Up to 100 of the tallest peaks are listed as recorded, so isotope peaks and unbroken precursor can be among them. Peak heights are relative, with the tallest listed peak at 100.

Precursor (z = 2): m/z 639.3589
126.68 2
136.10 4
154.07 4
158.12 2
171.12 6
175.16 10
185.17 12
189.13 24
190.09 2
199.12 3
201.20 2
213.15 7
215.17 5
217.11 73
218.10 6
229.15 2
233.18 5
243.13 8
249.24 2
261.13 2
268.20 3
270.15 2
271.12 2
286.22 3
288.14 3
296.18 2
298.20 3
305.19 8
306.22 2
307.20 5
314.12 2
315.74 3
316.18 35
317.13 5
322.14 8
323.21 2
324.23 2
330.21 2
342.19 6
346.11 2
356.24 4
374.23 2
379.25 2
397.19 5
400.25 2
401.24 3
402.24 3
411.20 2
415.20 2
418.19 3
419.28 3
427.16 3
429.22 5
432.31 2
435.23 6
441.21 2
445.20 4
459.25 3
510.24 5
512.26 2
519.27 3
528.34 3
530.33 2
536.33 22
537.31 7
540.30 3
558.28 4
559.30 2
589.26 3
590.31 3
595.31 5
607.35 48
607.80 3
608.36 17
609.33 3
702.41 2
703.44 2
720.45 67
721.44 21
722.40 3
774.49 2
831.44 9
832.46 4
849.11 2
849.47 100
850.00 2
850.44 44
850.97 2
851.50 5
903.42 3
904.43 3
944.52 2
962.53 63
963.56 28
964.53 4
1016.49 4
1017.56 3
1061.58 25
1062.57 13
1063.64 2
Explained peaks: 849.47: y7 | 217.11: b2 | 720.45: y6 | 962.53: y8 | 607.35: y5 | 316.18: b3 | 963.56: y8 isotope | 1061.58: y9 | 189.13: a2 | 536.33: y4 | 721.44: y6 isotope | 1062.57: y9 isotope | 175.16: y1 | 831.44: y7-H2O | 305.19: y2-NH3 | 322.14: y2 | 537.31: y4 isotope | 435.23: y3 | 429.22: b4 | 558.28: b5 | 418.19: y3-NH3 | 590.31: y5-NH3 | 199.12: b2-H2O | 401.24: a4 | 288.14: a3 | 298.20: b3-H2O | 540.30: b5-H2O | 519.27: y4-NH3 | 589.26: y5-H2O | 158.12: y1-NH3
Sequences that fit:
1. SEVIEIATIFR (confidence 0.99)
Modified residues: none
Elemental formula: C58H96N14O18
Monoisotopic mass: 1276.7027 Da
Intensity explained: 68%
Backbone bonds with an ion: 9 of 10
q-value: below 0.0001
Organism: Trichodesmium erythraeum
Observed mass: 1276.703 Da
Order taken from the database: S1-E2

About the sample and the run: The sample was taken from Trichodesmium erythraeum IMS101. Conditions of this sample: strain: IMS101. Digested with trypsin. Instrument for these spectra: Orbitrap Fusion. MS2 resolution: low (0.5 m/z tolerance).